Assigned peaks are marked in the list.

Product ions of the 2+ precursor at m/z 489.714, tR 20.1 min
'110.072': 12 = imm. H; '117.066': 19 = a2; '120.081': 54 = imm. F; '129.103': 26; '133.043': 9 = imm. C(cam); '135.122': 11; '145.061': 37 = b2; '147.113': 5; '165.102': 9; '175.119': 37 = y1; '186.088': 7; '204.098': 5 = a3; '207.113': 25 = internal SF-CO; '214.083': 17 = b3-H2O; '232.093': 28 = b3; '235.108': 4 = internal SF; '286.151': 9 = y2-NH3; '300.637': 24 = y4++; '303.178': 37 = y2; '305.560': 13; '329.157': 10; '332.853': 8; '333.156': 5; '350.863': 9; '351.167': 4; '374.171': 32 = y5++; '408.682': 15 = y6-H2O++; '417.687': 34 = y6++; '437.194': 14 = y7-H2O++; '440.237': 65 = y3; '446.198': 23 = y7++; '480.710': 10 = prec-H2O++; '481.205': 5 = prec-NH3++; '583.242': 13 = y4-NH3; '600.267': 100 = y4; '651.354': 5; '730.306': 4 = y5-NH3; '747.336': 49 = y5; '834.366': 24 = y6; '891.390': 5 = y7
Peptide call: SGSFC(cam)HQR
Estimated confidence: 99%
Modified residues: carbamidomethylation on C5; Elemental formula: C39H59N15O13S; Theoretical neutral mass: 977.4137 Da; Bond coverage: 7 of 7; From protein: Chitinase-like protein 3 (Chil3, O35744); Position in protein: 368-375; Neutral mass: 977.413 Da; Peptide ends: one end was not made by the enzyme; Residues whose order the peaks leave open: none

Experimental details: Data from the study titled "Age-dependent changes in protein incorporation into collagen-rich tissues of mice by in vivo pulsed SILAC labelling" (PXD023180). The biological material was derived from Mus musculus. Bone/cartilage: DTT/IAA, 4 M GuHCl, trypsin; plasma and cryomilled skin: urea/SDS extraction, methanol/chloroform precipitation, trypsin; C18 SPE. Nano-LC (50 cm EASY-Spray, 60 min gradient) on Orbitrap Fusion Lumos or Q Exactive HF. The sample: treatment: pulsed SILAC heavy lysine diet. The digestion used trypsin. Fragmentation | HCD.